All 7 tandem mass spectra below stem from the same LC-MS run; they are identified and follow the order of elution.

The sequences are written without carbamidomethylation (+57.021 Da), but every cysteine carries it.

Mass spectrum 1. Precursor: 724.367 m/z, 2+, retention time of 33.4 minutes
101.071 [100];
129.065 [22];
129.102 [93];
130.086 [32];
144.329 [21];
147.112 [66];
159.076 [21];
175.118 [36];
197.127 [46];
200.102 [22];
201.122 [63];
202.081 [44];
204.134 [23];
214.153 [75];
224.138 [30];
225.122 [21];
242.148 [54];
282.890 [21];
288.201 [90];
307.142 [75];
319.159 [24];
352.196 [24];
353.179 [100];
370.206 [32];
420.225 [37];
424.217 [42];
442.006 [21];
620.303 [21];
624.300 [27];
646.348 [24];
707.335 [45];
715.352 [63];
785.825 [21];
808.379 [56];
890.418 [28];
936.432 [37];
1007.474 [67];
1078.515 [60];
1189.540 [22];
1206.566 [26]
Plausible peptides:
1. QLQAAQTSAEICK	99%
Matched intensity: 71%; Cleavages seen: 10 of 12; Observed mass: 1446.719 Da
Fragment ions:
a1	101.07
y1-H2O	129.10
y1-NH3	130.09
y1	147.11
internal SA	159.08
internal QA	200.10
a2	214.15
b2-H2O	224.14
b2-NH3	225.12
b2	242.15
y2	307.14
b3-H2O	352.20
b3-NH3	353.18
b3	370.21
y3	420.23
b4-NH3	424.22
y5	620.30
y6	707.34
precursor-H2O 2+	715.35
y7	808.38
y8	936.43
y9	1007.47
y10	1078.52
y11-NH3	1189.54
y11	1206.57

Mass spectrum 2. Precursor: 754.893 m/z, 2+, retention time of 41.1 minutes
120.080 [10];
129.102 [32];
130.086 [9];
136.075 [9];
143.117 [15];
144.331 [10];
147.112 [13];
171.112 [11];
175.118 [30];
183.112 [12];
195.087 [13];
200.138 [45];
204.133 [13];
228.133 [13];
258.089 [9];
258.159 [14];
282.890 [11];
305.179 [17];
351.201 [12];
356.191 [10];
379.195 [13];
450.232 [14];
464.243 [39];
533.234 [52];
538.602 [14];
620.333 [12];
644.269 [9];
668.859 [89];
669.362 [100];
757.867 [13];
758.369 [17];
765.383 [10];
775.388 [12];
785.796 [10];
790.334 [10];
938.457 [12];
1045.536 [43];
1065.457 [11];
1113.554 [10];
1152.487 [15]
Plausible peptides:
1. (pyro)-QPAVAAGRPVDTTSR	90%
Matched intensity: 23%; Cleavages seen: 5 of 14; Observed mass: 1507.771 Da
Fragment ions:
y1	175.12
a4	351.20
b4	379.20
b5	450.23
y4	464.24
y7-NH3	758.37
y7	775.39
b11	1045.54
y11-NH3	1113.55
Another precursor seems to contribute: NLQSFQEQPCEK, charge 2, m/z 754.35; its peaks: y1 147.11, b2 228.13, b3 356.19, y4 533.23, y6 790.33, y8 1065.46, y9 1152.49

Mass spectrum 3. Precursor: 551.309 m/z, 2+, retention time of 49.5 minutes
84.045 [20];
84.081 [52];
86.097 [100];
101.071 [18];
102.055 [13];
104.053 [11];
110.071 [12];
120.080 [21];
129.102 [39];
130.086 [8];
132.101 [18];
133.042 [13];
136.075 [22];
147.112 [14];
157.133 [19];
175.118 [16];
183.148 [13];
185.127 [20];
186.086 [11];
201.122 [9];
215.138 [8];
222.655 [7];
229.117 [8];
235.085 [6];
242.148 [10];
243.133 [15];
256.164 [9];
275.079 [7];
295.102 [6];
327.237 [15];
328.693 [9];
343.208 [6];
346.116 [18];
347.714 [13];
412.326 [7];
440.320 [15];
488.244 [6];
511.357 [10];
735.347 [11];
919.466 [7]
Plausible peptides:
1. KVVIANCGQL	90%
Matched intensity: 48%; Cleavages seen: 4 of 9; Observed mass: 1100.603 Da
Fragment ions:
immonium Q-NH3	84.05
immonium K-NH3	84.08
immonium L/I	86.10
immonium Q	101.07
y1	132.10
immonium C(cam)	133.04
y2-H2O	242.15
y2-NH3	243.13
b3	327.24
internal ANC	346.12
a4	412.33
b4	440.32
b5	511.36

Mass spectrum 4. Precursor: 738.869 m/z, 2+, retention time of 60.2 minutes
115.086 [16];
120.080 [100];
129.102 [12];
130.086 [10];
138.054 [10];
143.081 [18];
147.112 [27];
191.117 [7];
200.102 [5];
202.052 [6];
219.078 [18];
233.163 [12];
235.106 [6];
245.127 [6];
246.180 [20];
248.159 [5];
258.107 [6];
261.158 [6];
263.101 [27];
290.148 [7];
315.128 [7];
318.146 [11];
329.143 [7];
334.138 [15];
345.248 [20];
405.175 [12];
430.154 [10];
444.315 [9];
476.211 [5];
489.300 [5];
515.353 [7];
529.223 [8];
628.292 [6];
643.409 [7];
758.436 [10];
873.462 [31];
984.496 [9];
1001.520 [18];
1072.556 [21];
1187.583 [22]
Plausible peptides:
1. AAFDAQDDQAVVVK	99%
Matched intensity: 80%; Cleavages seen: 12 of 13; Observed mass: 1475.723 Da
Fragment ions:
a2	115.09
immonium F	120.08
y1-H2O	129.10
y1-NH3	130.09
b2	143.08
y1	147.11
internal AQ	200.10
internal FD-CO	235.11
y2	246.18
internal FD	263.10
b3	290.15
internal DAQ	315.13
internal AFD	334.14
y3	345.25
b4	405.18
internal DAQD	430.15
y4	444.32
b5	476.21
y5	515.35
y6	643.41
y7	758.44
y8	873.46
y9-NH3	984.50
y9	1001.52
y10	1072.56
y11	1187.58

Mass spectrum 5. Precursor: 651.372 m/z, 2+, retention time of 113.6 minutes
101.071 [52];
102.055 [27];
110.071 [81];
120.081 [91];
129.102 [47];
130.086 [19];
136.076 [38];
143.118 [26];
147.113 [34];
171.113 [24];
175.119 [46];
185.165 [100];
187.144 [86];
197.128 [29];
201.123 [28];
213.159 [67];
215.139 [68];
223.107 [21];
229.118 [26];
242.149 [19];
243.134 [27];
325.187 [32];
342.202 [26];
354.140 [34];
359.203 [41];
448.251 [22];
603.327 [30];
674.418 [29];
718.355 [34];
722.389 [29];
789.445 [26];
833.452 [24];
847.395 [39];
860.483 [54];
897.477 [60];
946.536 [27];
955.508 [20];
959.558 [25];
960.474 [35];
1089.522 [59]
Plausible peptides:
1. LTQVADLLSSVR	90%
Matched intensity: 31%; Cleavages seen: 7 of 11; Observed mass: 1300.729 Da
Fragment ions:
immonium Q	101.07
y1	175.12
a2	187.14
b2-H2O	197.13
b2	215.14
b3-H2O	325.19
internal DLL	342.20
y4	448.25
y6	674.42
y7	789.45
y8	860.48
y9	959.56

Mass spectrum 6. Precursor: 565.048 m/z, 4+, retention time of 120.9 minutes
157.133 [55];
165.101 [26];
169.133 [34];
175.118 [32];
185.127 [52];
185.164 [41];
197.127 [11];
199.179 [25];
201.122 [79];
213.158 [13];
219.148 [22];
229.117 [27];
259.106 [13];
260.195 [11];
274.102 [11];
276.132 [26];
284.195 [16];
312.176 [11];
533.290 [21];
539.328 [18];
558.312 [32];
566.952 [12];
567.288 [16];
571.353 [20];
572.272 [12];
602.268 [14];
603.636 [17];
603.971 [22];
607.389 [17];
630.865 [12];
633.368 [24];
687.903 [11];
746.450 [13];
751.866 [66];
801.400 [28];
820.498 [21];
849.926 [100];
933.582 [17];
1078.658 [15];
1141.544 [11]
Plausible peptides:
1. ALVFQPVSQLRDETDFVHR	90%
Matched intensity: 41%; Cleavages seen: 8 of 18; Observed mass: 2256.163 Da
Fragment ions:
a2	157.13
y1	175.12
b2	185.13
b3	284.20
y2	312.18
y4	558.31
y14 3+	566.95
y14 3+ 13C	567.29
y12 2+	751.87
y13 2+	801.40
y14 2+	849.93

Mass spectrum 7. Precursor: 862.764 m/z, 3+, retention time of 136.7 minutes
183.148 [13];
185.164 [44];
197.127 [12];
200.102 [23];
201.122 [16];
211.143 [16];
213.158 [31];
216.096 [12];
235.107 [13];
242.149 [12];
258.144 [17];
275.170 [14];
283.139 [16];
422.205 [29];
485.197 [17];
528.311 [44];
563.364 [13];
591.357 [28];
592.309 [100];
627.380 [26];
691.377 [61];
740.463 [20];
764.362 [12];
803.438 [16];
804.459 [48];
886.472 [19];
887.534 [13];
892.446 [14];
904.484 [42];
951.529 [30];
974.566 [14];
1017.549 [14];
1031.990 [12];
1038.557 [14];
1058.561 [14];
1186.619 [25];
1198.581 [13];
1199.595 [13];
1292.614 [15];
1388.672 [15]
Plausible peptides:
1. LVLQHPDTPGQSDCSFLVGLM(ox)QK	99%
Matched intensity: 84%; Cleavages seen: 14 of 22; Observed mass: 2585.270 Da
Fragment ions:
a2	185.16
b2	213.16
internal QS	216.10
internal SF	235.11
internal LQ	242.15
y2-NH3	258.14
y2	275.17
internal PGQ	283.14
y3	422.21
internal PGQSD	485.20
y5-CH4SO	528.31
a5	563.36
b5	591.36
y5	592.31
y6-CH4SO	627.38
y6	691.38
y7-CH4SO	740.46
b7	803.44
y7	804.46
b8-H2O	886.47
y8-CH4SO	887.53
b8	904.48
y8	951.53
y9-CH4SO	974.57
y9	1038.56
b10	1058.56
b11	1186.62
y10	1198.58
y10 13C	1199.60
b13	1388.67

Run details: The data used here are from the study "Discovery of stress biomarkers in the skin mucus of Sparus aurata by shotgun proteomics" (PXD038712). The sample was taken from Sparus aurata. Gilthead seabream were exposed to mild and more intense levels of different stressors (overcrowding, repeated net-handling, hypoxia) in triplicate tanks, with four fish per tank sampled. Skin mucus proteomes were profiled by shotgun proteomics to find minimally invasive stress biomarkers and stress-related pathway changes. Conditions of this sample: material: skin mucus; treatment: repeated net-handling. The digesting enzyme was trypsin. The measurements were made on Q Exactive.